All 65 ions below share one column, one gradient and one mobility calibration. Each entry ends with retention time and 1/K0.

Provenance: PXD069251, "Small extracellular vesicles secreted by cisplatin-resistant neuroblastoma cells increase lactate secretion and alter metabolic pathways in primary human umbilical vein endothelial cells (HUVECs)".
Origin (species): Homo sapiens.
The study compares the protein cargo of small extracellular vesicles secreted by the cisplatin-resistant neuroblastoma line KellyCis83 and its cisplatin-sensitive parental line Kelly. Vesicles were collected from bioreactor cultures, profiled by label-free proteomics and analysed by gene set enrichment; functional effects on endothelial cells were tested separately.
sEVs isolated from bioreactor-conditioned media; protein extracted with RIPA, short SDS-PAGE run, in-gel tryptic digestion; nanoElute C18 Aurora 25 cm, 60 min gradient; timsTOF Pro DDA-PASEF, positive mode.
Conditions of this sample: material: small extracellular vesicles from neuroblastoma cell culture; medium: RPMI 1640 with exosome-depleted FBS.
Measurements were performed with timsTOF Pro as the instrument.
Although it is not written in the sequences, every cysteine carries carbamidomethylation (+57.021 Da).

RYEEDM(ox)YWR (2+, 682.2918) RT 17.3 min; 1/K0 = 0.951
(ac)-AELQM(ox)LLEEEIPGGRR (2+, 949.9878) RT 53.5 min; 1/K0 = 1.151
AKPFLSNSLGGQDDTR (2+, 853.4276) RT 20.9 min; 1/K0 = 1.069
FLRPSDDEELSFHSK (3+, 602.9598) RT 23.5 min; 1/K0 = 0.876
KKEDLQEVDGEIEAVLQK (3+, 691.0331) RT 37.0 min; 1/K0 = 0.852
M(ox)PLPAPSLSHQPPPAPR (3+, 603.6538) RT 22.8 min; 1/K0 = 0.907
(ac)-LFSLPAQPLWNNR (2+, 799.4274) RT 56.6 min; 1/K0 = 1.004
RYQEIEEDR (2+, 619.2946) RT 10.2 min; 1/K0 = 0.916
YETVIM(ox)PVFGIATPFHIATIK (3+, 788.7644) RT 51.7 min; 1/K0 = 1.038
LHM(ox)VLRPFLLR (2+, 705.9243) RT 28.5 min; 1/K0 = 1.019
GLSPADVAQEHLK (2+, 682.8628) RT 23.2 min; 1/K0 = 0.994
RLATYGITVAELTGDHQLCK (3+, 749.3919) RT 33.5 min; 1/K0 = 1.007
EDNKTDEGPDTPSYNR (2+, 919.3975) RT 11.5 min; 1/K0 = 1.060
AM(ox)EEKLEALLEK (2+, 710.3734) RT 27.7 min; 1/K0 = 1.050
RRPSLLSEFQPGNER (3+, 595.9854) RT 24.1 min; 1/K0 = 0.811
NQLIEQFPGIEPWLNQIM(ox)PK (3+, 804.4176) RT 55.8 min; 1/K0 = 0.934
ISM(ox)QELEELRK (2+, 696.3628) RT 20.4 min; 1/K0 = 0.978
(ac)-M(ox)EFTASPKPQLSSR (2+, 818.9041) RT 24.7 min; 1/K0 = 1.097
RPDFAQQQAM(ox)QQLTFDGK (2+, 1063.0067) RT 24.6 min; 1/K0 = 1.176
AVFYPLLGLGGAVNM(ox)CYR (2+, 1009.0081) RT 51.0 min; 1/K0 = 1.166
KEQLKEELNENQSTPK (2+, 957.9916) RT 11.5 min; 1/K0 = 1.098
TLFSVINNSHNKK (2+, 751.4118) RT 18.5 min; 1/K0 = 1.034
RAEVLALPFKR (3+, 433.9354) RT 24.9 min; 1/K0 = 0.768
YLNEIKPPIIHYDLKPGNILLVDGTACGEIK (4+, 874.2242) RT 44.4 min; 1/K0 = 1.100
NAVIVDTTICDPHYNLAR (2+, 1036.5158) RT 31.8 min; 1/K0 = 1.221
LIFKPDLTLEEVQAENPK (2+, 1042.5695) RT 39.5 min; 1/K0 = 1.196
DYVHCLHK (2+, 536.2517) RT 10.9 min; 1/K0 = 0.859
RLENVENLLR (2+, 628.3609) RT 27.7 min; 1/K0 = 0.948
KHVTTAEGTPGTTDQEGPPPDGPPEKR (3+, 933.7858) RT 11.1 min; 1/K0 = 1.001
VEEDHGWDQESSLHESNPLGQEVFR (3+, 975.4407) RT 33.3 min; 1/K0 = 0.995
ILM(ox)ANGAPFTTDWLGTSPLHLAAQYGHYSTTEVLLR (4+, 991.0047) RT 53.8 min; 1/K0 = 1.129
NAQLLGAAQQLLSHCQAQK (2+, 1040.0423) RT 37.5 min; 1/K0 = 1.275
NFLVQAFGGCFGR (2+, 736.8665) RT 45.8 min; 1/K0 = 1.010
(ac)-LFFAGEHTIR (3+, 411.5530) RT 39.1 min; 1/K0 = 0.772
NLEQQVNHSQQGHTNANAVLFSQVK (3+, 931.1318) RT 24.5 min; 1/K0 = 1.019
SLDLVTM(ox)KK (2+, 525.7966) RT 14.8 min; 1/K0 = 0.866
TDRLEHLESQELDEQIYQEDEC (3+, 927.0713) RT 32.9 min; 1/K0 = 0.958
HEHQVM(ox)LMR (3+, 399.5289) RT 9.9 min; 1/K0 = 0.751
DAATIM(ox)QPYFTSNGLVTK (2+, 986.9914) RT 36.6 min; 1/K0 = 1.149
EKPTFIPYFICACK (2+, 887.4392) RT 40.0 min; 1/K0 = 1.086
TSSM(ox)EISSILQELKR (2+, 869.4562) RT 39.2 min; 1/K0 = 1.136
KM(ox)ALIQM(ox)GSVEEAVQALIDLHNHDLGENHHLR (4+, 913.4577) RT 42.1 min; 1/K0 = 1.072
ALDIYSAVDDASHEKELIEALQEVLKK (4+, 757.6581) RT 55.3 min; 1/K0 = 0.970
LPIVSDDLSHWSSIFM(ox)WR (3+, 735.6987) RT 56.6 min; 1/K0 = 0.881
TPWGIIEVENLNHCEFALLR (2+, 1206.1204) RT 52.1 min; 1/K0 = 1.363
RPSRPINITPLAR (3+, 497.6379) RT 18.0 min; 1/K0 = 0.874
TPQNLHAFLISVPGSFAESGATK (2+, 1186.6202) RT 43.3 min; 1/K0 = 1.271
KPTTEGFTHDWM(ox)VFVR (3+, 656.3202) RT 33.4 min; 1/K0 = 0.933
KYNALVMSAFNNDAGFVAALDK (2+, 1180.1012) RT 47.7 min; 1/K0 = 1.294
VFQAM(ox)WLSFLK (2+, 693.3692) RT 51.9 min; 1/K0 = 1.005
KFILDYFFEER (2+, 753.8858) RT 49.2 min; 1/K0 = 1.017
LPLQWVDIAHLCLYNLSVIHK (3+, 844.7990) RT 54.8 min; 1/K0 = 1.038
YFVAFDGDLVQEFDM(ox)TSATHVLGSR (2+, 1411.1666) RT 51.8 min; 1/K0 = 1.363
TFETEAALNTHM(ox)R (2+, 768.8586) RT 17.6 min; 1/K0 = 1.062
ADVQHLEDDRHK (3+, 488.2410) RT 8.0 min; 1/K0 = 0.752
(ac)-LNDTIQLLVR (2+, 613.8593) RT 45.9 min; 1/K0 = 0.935
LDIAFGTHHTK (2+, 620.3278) RT 17.0 min; 1/K0 = 0.958
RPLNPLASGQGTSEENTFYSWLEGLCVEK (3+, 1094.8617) RT 54.0 min; 1/K0 = 1.033
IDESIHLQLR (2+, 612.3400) RT 26.9 min; 1/K0 = 0.945
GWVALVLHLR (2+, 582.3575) RT 44.2 min; 1/K0 = 0.932
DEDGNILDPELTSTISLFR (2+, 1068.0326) RT 57.7 min; 1/K0 = 1.165
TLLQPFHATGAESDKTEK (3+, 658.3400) RT 20.2 min; 1/K0 = 0.942
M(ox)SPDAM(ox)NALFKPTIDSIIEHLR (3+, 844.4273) RT 48.7 min; 1/K0 = 1.003
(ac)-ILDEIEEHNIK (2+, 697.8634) RT 37.4 min; 1/K0 = 0.994
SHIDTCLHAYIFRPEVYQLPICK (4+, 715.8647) RT 39.9 min; 1/K0 = 0.979